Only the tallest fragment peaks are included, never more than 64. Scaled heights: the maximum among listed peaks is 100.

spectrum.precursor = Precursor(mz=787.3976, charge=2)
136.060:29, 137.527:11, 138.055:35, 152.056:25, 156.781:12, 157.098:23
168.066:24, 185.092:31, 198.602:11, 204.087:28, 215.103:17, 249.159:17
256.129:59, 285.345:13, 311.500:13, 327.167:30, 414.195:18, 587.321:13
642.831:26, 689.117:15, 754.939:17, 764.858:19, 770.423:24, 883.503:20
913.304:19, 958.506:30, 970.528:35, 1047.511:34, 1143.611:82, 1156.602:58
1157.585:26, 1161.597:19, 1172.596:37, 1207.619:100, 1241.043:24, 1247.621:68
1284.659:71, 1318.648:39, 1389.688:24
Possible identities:
1) SPAASISRLSGEQVDG - 99%
Mods: none | Theoretical neutral mass: 1572.7744 Da | Matched intensity: 48% | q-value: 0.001
What each peak is: 1284.659 b13+, 1247.621 y12+, 256.129 b3+, 1156.602 b12+, 1318.648 y13+, 970.528 b10+, 1047.511 y10+, 185.092 b2+, 327.167 b4+, 642.831 b13++, 770.423 b8+, 1389.688 y14+, 157.098 a2+, 883.503 b9+, 414.195 b5+, 215.103 internal VD

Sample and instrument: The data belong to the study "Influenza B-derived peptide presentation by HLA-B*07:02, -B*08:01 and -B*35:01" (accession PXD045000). The sample was sourced from Homo sapiens. The sample: strain: C1R.B*35:01; material: B-lymphoblastoid cells; genotype: transfected with HLA-B*35:01; treatment: uninfected; extract: HLA class I peptides immunopurified with W6/32 antibody; fraction: pool 4. No protease was used to prepare these peptides. The instrument in this experiment was Q Exactive.